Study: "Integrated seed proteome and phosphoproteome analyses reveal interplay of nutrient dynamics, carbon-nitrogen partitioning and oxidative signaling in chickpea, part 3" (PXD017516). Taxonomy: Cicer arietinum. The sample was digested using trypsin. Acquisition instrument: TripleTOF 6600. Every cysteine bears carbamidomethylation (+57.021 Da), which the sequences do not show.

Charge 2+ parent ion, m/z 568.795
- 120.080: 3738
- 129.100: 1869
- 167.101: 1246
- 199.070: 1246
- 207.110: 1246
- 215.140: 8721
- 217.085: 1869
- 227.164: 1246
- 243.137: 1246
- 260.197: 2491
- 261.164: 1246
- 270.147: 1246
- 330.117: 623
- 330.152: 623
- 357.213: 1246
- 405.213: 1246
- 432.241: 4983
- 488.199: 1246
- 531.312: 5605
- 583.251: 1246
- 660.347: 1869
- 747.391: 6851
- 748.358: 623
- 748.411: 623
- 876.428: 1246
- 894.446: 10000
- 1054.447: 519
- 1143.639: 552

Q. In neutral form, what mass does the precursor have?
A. In daltons, 1135.575, from (m/z − 1.00728) × 2.

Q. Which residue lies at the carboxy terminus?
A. The residue is lysine (K).

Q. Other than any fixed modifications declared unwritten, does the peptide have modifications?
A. No, none.

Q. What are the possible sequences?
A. ELFSEVGDLK, probability 99%

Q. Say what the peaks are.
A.
120.08  imm F
129.10  y1-H2O
215.14  a2
243.14  b2
260.20  y2
357.21  y3-H2O
432.24  y4
531.31  y5
660.35  y6
747.39  y7
894.45  y8

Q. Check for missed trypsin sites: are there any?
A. None were missed.

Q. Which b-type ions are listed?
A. b2.